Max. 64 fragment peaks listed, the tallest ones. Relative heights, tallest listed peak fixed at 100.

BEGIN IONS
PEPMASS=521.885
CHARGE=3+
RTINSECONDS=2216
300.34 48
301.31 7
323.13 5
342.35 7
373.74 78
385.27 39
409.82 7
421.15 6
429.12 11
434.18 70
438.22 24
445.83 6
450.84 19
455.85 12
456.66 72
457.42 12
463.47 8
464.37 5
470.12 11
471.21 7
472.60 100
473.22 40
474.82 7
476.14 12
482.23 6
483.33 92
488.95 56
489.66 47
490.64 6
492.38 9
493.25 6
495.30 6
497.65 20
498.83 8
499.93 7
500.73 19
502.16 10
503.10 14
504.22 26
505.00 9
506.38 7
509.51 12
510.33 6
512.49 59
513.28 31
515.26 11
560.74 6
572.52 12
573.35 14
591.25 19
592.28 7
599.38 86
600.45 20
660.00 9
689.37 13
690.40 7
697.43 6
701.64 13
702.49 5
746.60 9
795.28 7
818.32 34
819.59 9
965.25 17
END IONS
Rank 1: RAS[Phospho]T[Phospho]IEM[Oxidation]PQQAR
Estimated probability: 99%
Chemical formula: C56H100N20O26P2S
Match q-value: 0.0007
Fragment matches:
| m/z | ion |
|---|---|
| 300.34 | y5++ |
| 373.74 | y6++ |
| 409.82 | b6++ |
| 434.18 | b7-H3PO4++ |
| 438.22 | y7++ |
| 483.33 | b7++ |
| 488.95 | prec-H3PO4+++ |
| 502.16 | y4+ |
| 591.25 | b5-H3PO4+ |
| 592.28 | b5-H3PO4+ isotope |
| 599.38 | y5+ |
| 600.45 | y5+ isotope |
| 660.00 | b10++ or y10-H2O++ |
| 689.37 | b5+ |
| 690.40 | b5+ isotope |
| 818.32 | b6+ |
| 965.25 | b7+ |

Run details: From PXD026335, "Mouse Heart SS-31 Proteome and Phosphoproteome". The material is from Mus musculus. Sample conditions: material: heart; extract: phosphopeptide enrichment (Fe-IMAC); method: LTQ Orbitrap Velos, CID ion trap MS/MS. Proteins were digested with trypsin. Precursor fragmentation: CID. Fragment tolerance: 0.5 m/z.